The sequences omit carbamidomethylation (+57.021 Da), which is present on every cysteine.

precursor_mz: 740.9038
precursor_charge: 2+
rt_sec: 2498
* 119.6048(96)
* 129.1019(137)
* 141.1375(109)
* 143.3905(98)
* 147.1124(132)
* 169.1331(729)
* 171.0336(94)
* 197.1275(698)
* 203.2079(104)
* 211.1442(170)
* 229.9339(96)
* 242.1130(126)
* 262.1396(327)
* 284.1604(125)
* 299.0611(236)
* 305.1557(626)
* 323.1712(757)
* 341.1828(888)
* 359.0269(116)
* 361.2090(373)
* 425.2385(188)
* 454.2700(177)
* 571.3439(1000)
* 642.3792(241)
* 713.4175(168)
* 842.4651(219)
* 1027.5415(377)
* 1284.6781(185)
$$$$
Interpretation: [Delta:H(2)C(2)]-VASGLGQEAAPLVDK (0.90)
Modified residues: an acetaldehyde adduct on the N-terminus
Mass error: -0.2 ppm
Protein match: Apolipoprotein A-II (A0AAQ4Q1C4)
Position in protein: 148-162
Taxon: Gasterosteus aculeatus
Measured neutral mass: 1479.793 Da
Order not shown by the fragments: V1-A2, G6-Q7, P11-L12
Fragment matches:
* 571.34 = y5
* 341.18 = b4
* 323.17 = b4-H2O
* 169.13 = a2
* 197.13 = b2
* 1027.54 = y10
* 361.21 = y3
* 262.14 = y2
* 642.38 = y6
* 842.47 = y8
* 425.24 = int PLVD
* 1284.68 = y13
* 454.27 = b5
* 211.14 = int PL
* 713.42 = y7
* 129.10 = y1-H2O
* 147.11 = y1
* 284.16 = b3

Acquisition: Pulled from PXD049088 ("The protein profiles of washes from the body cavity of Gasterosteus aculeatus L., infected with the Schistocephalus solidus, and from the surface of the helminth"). The study covers Gasterosteus aculeatus and Schistocephalus solidus. The study characterises excretory–secretory proteins likely involved in the interaction between the tapeworm Schistocephalus solidus and its intermediate host, the three-spined stickleback. Combined washes of the body cavity of infected fish and of the parasite surface (samples 5–8) were compared with body cavity washes of uninfected fish (samples 1–4) by nLC–MS/MS. Body cavity and worm surface washes in PBS with protease inhibitors, lyophilised, concentrated on YM-10 filters, reduced/alkylated (TCEP, chloroacetamide), trypsin digested; C18 nanoLC 90 min gradient, Q Exactive HF-X positive mode DDA. Sample details: setting: wild-caught, freshwater lake. Proteolysis was carried out with trypsin. MS used: Q Exactive HF-X.